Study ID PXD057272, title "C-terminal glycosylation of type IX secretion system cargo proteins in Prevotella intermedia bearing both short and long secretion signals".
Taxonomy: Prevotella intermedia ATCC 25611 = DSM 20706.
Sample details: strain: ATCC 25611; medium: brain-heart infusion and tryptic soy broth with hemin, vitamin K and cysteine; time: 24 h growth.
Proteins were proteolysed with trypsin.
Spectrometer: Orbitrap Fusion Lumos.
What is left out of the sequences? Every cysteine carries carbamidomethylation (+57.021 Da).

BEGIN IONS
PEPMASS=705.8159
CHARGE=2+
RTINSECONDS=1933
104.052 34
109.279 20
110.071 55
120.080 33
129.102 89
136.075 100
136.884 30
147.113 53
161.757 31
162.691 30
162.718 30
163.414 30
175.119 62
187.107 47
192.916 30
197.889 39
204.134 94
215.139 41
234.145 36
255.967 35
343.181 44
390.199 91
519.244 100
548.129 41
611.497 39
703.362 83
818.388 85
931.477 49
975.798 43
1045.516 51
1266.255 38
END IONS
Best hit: MSM(ox)NLDALEGEGK [55%]; or M(ox)SMNLDALEGEGK [45%]
Too few site-determining ions to place the modification firmly.
Neutral mass: 1409.617 Da
Peak identities (top candidate): 104.05: imm M; 129.10: y1-H2O; 147.11: y1; 187.11: y2-NH3; 204.13: y2; 343.18: y7-H2O++; 390.20: y4; 519.24: y5; 703.36: y7; 818.39: y8; 931.48: y9; 1045.52: y10